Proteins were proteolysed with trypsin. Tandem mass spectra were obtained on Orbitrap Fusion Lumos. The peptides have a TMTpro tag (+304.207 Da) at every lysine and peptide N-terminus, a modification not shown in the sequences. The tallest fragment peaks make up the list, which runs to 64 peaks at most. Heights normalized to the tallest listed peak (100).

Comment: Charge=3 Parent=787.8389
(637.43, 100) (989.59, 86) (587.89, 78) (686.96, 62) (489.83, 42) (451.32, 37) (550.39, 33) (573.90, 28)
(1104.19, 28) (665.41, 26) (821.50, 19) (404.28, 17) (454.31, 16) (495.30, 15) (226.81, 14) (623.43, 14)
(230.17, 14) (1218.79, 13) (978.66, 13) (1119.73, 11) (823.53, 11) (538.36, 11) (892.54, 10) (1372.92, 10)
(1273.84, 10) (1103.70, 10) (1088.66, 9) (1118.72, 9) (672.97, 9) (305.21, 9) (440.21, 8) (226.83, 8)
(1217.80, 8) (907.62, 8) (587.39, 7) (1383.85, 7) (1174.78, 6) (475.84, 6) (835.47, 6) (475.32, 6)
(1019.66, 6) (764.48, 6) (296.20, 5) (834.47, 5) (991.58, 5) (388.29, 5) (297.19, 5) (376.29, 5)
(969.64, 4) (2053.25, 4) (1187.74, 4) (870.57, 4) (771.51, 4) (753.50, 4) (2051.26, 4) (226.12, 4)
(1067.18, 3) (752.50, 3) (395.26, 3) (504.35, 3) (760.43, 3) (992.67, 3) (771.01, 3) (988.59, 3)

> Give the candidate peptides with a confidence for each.
VAKAPVVVPAGVDVK
Reliability: 99%

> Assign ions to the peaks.
451.32: y1 +K, 550.39: y2 +V, 665.41: y3 +D, 764.48: y4 +V, 821.50: y5 +G, 892.54: y6 +A, 989.59: y7 +P, 495.30: y7^2, 1088.66: y8 +V, 1187.74: y9 +V, 1383.85: y11 +PV, 404.28: b1 +V, 475.32: b2 +A, 907.62: b3 +K, 454.31: b3^2, 978.66: b4 +A, 489.83: b4^2, 538.36: b5^2 +P, 1174.78: b6 +V, 587.89: b6^2, 1273.84: b7 +V, 637.43: b7^2, 1372.92: b8 +V, 686.96: b8^2, 771.01: b10^2 +PA, 376.29: a1, 226.12: int. PAG, 296.20: int. PVV, 395.26: int. PVVV, 440.21: int. PAGVD, 504.35: int. AK, 305.21: intact tag, 771.51: b10^2 isotope